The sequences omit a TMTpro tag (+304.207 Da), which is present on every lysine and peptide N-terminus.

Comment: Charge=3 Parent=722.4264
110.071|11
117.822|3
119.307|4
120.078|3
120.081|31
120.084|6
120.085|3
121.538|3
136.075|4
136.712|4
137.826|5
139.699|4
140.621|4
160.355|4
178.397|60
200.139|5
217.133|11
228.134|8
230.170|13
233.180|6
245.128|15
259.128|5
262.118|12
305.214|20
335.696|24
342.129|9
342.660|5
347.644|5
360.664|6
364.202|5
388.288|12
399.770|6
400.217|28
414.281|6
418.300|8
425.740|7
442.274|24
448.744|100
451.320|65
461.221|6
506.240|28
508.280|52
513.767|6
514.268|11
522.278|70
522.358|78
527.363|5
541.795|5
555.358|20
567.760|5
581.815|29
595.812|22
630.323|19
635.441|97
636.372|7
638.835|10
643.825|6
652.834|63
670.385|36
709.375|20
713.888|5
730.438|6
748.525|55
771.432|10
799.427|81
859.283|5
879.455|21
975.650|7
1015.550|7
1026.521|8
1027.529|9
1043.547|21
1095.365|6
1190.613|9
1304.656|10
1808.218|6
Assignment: HIDEPFFNIILAK - almost certain
Modifications: only the fixed ones
Elemental formula: C91[13C]14H163N19[15N]4O25
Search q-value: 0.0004
Precursor neutral mass: 2164.257 Da
Order taken from the database: none
Ion assignments:
mz,ion
451.320,y(1) +K
522.358,y(2) +A
635.441,y(3) +L
748.525,y(4) +I
975.650,y(6) +NI
442.274,b(1) +H
555.358,b(2) +I
670.385,b(3) +D
335.696,b(3)^2+
799.427,b(4) +E
400.217,b(4)^2+
448.744,b(5)^2+ +P
1043.547,b(6) +F
522.278,b(6)^2+
1190.613,b(7) +F
595.812,b(7)^2+
1304.656,b(8) +N
652.834,b(8)^2+
709.375,b(9)^2+ +I
643.825,b(8)-H2O^2+
414.281,a(1)
527.363,a(2)
771.432,a(4)
1015.550,a(6)
200.139,internal NI-CO
217.133,internal PF-CO
228.134,internal NI
245.128,internal PF
262.118,internal FN
342.129,internal DEP
506.240,internal PFFN
110.071,immonium H
120.081,immonium F
305.214,whole tag

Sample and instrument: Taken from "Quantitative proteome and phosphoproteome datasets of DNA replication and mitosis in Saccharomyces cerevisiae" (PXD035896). Source organism: Saccharomyces cerevisiae. Peptides were produced with trypsin as the protease. Precursors were fragmented using HCD.